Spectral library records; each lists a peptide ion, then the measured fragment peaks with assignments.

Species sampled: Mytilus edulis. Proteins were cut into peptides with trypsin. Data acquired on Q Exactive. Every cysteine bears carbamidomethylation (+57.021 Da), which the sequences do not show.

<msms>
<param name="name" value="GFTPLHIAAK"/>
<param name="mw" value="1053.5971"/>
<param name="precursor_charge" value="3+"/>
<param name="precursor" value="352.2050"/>
<masses>74.060 84.044 84.081 86.096 103.054 110.071 120.080 129.102 130.086 136.075 138.066 147.112 166.060 171.112 175.118 176.106 177.102 181.096 183.149 185.128 193.096 197.128 199.107 200.139 205.096 209.091 211.144 218.149 223.154 225.117 234.123 235.107 251.149 260.139 270.168 279.143 289.185 294.181 304.177 322.186 326.710 348.201 361.198 364.234 366.231 375.236 393.223 402.269 411.234 430.754 431.237 435.269 449.249 457.287 459.233 461.286 506.305 532.321 539.328 570.371 603.360 635.328 652.410 749.461</masses>
<heights>8.7 5.3 23.2 23.6 1.7 21.4 100.0 18.1 14.6 8.5 2.5 17.1 1.5 5.9 3.2 3.9 56.7 4.6 11.4 2.2 3.5 2.4 2.7 1.7 6.2 2.6 2.8 8.7 7.3 2.1 1.9 2.7 16.5 1.9 6.3 1.5 12.4 3.5 3.4 4.6 3.0 7.3 1.7 4.8 1.9 12.2 3.9 11.6 1.7 1.7 3.0 2.6 2.7 3.8 1.5 2.2 4.3 3.6 16.4 2.0 3.8 1.8 11.1 2.5</heights>
<ion>"y1^2+" "" "imm(K-NH3)" "imm(L/I)" "" "imm(H)" "imm(F)" "y1-H2O" "y1-NH3" "" "" "y1" "" "int(TP-CO)" "" "" "a2" "int(TP-H2O)" "int(PL-CO)" "int(IA)" "" "" "int(TP)" "y2-H2O" "b2" "" "int(PL)" "y2" "int(LH-CO)" "" "" "" "int(LH)" "" "y5^2+" "" "y3" "" "" "int(HIA)" "y6^2+" "int(PLH)" "" "int(LHI)" "" "y7^2+" "int(HIAA)" "y4" "" "" "" "int(LHIA)" "int(TPLH)" "" "" "int(PLHI)" "" "int(PLHIA)" "y5" "" "int(PLHIAA)" "b6-H2O" "y6" "y7"</ion>
</msms>
Conf.: very high, 99%

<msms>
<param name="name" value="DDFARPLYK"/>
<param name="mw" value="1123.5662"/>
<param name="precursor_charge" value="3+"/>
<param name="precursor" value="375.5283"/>
<masses>84.044 84.081 86.096 87.055 88.039 91.058 110.071 112.087 120.080 128.106 129.102 130.064 130.086 136.075 143.044 147.112 159.112 173.128 175.118 183.148 185.055 199.179 201.122 203.065 211.117 211.142 217.135 228.144 231.060 233.163 235.107 239.113 244.164 255.111 273.118 279.180 287.005 289.001 290.145 307.141 310.174 314.111 338.708 357.065 358.178 359.064 386.182 391.232 403.229 410.288 438.280 447.764 502.299 504.302 520.312 550.296 557.354 573.349 585.348 601.343 713.451 720.416 747.449 748.414</masses>
<heights>4.6 59.6 71.7 9.2 33.8 13.2 7.7 6.3 100.0 4.7 51.3 5.5 41.3 54.4 6.2 39.0 6.5 76.1 32.9 6.5 51.6 5.2 11.3 18.7 12.9 5.4 6.6 5.6 6.3 11.7 6.8 5.1 9.0 7.8 5.7 6.5 12.8 8.8 5.1 4.8 17.2 5.0 6.2 13.7 5.0 10.2 4.9 5.3 15.5 6.8 12.6 10.4 6.4 6.9 6.8 68.8 13.7 11.1 19.4 10.2 5.1 14.3 8.3 9.0</heights>
<ion>"" "imm(K-NH3)" "imm(L/I)" "" "a1" "" "" "imm(R-NH3)" "imm(F)" "" "y1-H2O" "" "y1-NH3" "imm(Y)" "" "y1" "" "" "" "" "" "" "" "a2" "" "" "" "" "b2" "" "" "" "" "" "" "" "" "" "" "" "y2" "" "y5^2+" "" "" "" "" "" "" "" "int(ARPL)" "y7^2+" "y4-H2O" "" "y4" "" "" "" "" "" "" "" "y6" ""</ion>
</msms>
Conf.: very high, 99%

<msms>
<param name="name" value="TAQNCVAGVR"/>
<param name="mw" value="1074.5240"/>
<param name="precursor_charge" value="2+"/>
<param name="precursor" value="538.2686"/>
<masses>84.045 84.081 86.097 101.071 110.071 129.102 130.086 133.043 136.075 145.097 147.112 153.102 158.092 167.055 169.133 173.092 175.118 183.076 197.128 198.087 200.103 201.105 225.097 226.082 229.100 234.146 243.109 267.108 299.062 301.059 301.150 316.132 321.177 331.208 377.155 385.219 386.111 394.172 402.245 415.193 417.034 429.737 443.220 463.208 480.212 489.216 501.312 509.209 510.203 528.776 529.778 530.275 591.266 623.285 661.343 662.312 721.406 749.333 758.359 775.385 880.375 886.420 903.441 977.422</masses>
<heights>36.2 34.6 43.3 76.4 32.0 49.8 12.4 10.9 11.3 83.9 15.4 24.9 8.7 7.1 14.1 32.5 40.4 6.7 14.7 6.7 10.0 26.4 11.0 10.8 17.5 12.9 8.6 10.0 13.1 16.7 7.3 4.4 11.0 38.2 6.9 9.6 13.4 8.0 68.8 6.7 10.7 8.3 41.8 10.2 9.4 40.6 45.3 15.4 8.6 7.6 9.8 16.5 10.3 6.6 56.7 18.1 15.1 95.7 11.3 100.0 69.3 31.8 48.2 21.9</heights>
<ion>"imm(Q-NH3)" "" "" "imm(Q)" "" "" "" "imm(C(cam))" "" "a2" "" "" "y1-NH3" "" "" "b2" "y1" "" "" "" "" "" "" "" "" "" "" "" "" "" "b3" "" "" "y3" "" "y4-NH3" "" "" "y4" "b4" "" "" "" "" "" "" "y5" "" "" "" "" "" "" "" "y6" "" "" "" "y7-NH3" "y7" "" "y8-NH3" "y8" ""</ion>
</msms>
Conf.: very high, 99%

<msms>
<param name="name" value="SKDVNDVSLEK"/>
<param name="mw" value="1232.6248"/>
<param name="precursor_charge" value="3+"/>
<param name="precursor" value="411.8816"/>
<masses>86.097 87.055 88.039 101.071 102.055 104.052 110.071 120.081 127.087 129.102 130.086 131.081 136.075 143.081 143.117 147.112 159.076 171.112 173.128 175.089 175.118 181.060 187.107 191.085 191.117 198.123 199.071 201.123 201.620 207.112 215.102 215.138 216.133 219.112 230.077 240.134 258.144 272.123 276.155 313.150 321.640 331.160 371.190 372.163 389.240 402.237 430.229 444.172 444.749 475.288 476.270 535.323 544.271 563.296 575.342 588.258 604.328 605.315 642.273 659.297 664.365 675.365 690.363 751.392</masses>
<heights>38.4 9.4 13.0 8.2 18.0 6.0 20.5 100.0 17.1 99.8 34.0 6.8 31.0 13.9 9.6 56.1 6.0 6.1 46.4 5.9 6.3 7.1 28.7 6.8 18.6 6.0 6.8 27.4 10.6 22.8 11.8 7.4 16.9 7.9 6.0 16.3 53.6 8.2 34.8 9.1 6.5 17.9 8.2 6.1 14.2 7.2 14.1 6.8 7.6 8.0 90.0 9.0 6.0 6.4 6.5 6.5 13.9 13.8 10.4 35.4 7.5 18.9 6.1 6.0</heights>
<ion>"imm(L/I)" "imm(N)" "imm(D)" "" "imm(E)" "" "" "" "" "y1-H2O" "y1-NH3" "" "" "" "" "y1" "" "" "" "" "" "" "" "" "" "b2-H2O" "" "" "" "" "" "" "b2" "" "" "" "y2-H2O" "" "y2" "b3-H2O" "b6-NH3^2+" "b3" "" "" "y3" "a4" "b4" "int(DVND)" "" "" "y4" "" "b5" "" "y5" "" "" "" "b6-NH3" "b6" "" "" "y6" ""</ion>
</msms>
Conf.: very high, 99%

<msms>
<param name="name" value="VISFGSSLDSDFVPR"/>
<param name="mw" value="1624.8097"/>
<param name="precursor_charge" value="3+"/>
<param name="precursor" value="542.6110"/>
<masses>115.075 115.087 120.003 120.081 123.080 129.102 130.065 136.075 136.782 143.144 145.287 147.112 156.077 159.091 162.090 171.216 173.128 175.071 175.118 183.112 185.165 187.070 201.123 203.063 207.112 213.159 219.150 222.013 233.167 235.107 244.165 245.131 255.144 263.085 272.171 282.179 289.161 292.129 354.309 361.148 371.239 382.645 395.603 484.006 487.859 518.308 562.254 633.335 720.365 764.638 812.621 817.376 835.390 1179.554 1476.230</masses>
<heights>2.8 3.0 2.7 100.0 6.7 10.1 3.2 18.6 2.5 2.9 2.8 9.5 3.9 7.1 4.3 2.9 4.5 6.0 28.3 4.3 44.2 4.8 7.2 5.0 28.6 17.8 4.2 4.0 4.3 18.6 5.4 4.0 26.4 7.2 54.4 9.0 7.4 7.1 4.7 9.6 26.7 4.5 5.2 4.8 4.7 75.5 6.5 21.6 42.5 5.5 5.6 9.1 41.3 18.2 6.8</heights>
<ion>"" "" "" "imm(F)" "" "" "" "" "" "" "" "" "" "" "" "" "int(IS-CO)" "int(SS)" "y1" "int(IS-H2O)" "a2" "" "int(IS)" "" "int(SF-CO)" "b2" "" "" "" "int(SF)" "" "" "y2-NH3" "" "y2" "b3-H2O" "" "int(SFG)" "" "" "y3" "" "" "" "" "y4" "" "y5" "y6" "" "" "y7-H2O" "y7" "y11" ""</ion>
</msms>
Conf.: very high, 99%